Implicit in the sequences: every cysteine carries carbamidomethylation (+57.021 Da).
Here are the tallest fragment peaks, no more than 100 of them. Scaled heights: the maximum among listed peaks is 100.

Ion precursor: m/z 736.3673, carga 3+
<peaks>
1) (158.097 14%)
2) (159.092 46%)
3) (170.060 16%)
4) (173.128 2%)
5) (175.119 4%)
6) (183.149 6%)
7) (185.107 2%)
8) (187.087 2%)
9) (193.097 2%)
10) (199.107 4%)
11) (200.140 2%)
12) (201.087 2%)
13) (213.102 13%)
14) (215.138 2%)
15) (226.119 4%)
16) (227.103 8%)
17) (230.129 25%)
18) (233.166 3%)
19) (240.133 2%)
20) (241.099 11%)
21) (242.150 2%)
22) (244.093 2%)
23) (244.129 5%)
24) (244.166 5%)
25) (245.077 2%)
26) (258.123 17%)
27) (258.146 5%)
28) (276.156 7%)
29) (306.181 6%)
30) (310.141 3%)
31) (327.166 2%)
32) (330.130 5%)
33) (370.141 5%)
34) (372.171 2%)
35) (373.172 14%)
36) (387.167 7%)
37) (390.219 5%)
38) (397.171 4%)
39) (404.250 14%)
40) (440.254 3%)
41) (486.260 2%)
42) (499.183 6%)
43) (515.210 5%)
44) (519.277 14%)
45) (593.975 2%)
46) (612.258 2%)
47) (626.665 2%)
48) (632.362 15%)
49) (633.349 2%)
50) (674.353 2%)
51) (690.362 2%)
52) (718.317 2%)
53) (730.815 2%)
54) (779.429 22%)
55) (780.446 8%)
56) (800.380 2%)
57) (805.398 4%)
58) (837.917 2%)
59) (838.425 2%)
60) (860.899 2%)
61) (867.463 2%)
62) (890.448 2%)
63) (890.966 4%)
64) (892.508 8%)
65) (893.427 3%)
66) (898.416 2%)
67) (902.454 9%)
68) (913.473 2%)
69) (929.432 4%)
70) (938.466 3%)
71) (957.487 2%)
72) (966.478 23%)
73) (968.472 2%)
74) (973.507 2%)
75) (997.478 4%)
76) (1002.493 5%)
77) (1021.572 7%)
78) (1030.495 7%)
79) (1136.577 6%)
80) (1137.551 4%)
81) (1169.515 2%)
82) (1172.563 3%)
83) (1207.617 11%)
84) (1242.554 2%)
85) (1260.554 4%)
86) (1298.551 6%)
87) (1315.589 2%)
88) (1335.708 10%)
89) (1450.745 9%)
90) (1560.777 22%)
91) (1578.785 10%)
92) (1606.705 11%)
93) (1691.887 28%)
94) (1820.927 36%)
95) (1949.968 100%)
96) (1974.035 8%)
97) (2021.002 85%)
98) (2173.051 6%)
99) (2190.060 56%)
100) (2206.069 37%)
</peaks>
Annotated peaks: 1949.968 = y16 | 2021.002 = y17 | 159.092 = immonium W | 1820.927 = y15 | 1691.887 = y14 | 230.129 = a2 | 966.478 = b16^2+ | 1560.777 = y13-H2O | 779.429 = y6 | 258.123 = b2 | 632.362 = y5 | 519.277 = y4 | 404.250 = y3 | 373.172 = int(DKE) | 1207.617 = y10 | 1578.785 = y13 | 1335.708 = y11 | 902.454 = y15-NH3^2+ | 1450.745 = y12 | 892.508 = y7 | 276.156 = y2 | 387.167 = b3 | 1298.551 = b11-NH3 | 1136.577 = y9 | 244.129 = int(DK) | 1002.493 = y17-NH3^2+ | 390.219 = y6^2+ | 330.130 = int(AEE) | 258.146 = y2-H2O | 893.427 = b15-H2O^2+ | 1315.589 = b11 | 244.093 = int(QD) | 242.150 = int(LQ) | 245.077 = int(DE) | 1169.515 = b10-NH3 | 200.140 = int(KA) | 201.087 = int(AE)
Suggested sequence: WAEELQDKADELFLDKEK
Confidence: almost certain
Other candidates: none found
Modified residues: none | Chemical formula: C99H151N23O34 | Precursor mass error: +0.3 ppm | Bonds covered: 15 of 17 | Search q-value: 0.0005 | Protein's organism: Nematostella vectensis | Neutral mass: 2206.080 Da | Order not fixed by the main ion series: D10-E11, E17-K18

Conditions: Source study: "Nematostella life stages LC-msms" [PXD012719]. The biological material was derived from Nematostella vectensis. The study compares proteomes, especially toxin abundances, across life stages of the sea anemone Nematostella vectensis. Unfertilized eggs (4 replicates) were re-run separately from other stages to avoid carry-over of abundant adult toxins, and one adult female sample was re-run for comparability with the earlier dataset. Proteolysis was carried out with trypsin. The instrument was Q Exactive. Peaks come from MaxQuant's processed lists, in which most multiply charged fragments are given as 1+.